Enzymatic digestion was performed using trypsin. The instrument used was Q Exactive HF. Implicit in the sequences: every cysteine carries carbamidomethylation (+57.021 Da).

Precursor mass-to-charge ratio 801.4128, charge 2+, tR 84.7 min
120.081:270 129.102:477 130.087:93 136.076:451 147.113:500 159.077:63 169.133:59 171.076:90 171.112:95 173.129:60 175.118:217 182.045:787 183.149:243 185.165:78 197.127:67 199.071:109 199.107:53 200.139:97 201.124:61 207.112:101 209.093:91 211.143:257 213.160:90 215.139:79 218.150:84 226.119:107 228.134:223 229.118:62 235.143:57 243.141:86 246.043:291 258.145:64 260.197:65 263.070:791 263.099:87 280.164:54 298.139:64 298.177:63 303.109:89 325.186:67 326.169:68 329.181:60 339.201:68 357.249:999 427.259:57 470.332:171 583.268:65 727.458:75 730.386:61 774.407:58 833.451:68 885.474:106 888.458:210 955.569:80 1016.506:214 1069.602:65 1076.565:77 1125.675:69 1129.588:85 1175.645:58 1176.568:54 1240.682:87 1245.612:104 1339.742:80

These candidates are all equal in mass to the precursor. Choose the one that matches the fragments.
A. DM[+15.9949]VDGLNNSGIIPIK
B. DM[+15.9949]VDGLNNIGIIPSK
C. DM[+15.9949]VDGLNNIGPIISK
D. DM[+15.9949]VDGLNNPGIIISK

Candidate A: DM[+15.9949]VDGLNNSGIIPIK. Series b and y, matched ions: 11 for A, 7 for B, 7 for C and 7 for D.

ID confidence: 0.99
Matched peaks: y1 +K 147.11; y2 +I 260.20; y3 +P 357.25; y4 +I 470.33; y7 +SGI 727.46; y9 +NN 955.57; y11 +GL 1125.68; y12 +D 1240.68; y13 +V 1339.74; b2 +DM[+15.9949] 263.07; b12 1245.61; y1-H2O 129.10; y1-NH3 130.09; b2-CH4SO 199.07; b3-CH4SO 298.14; b6-CH4SO 583.27; int. SGI 258.15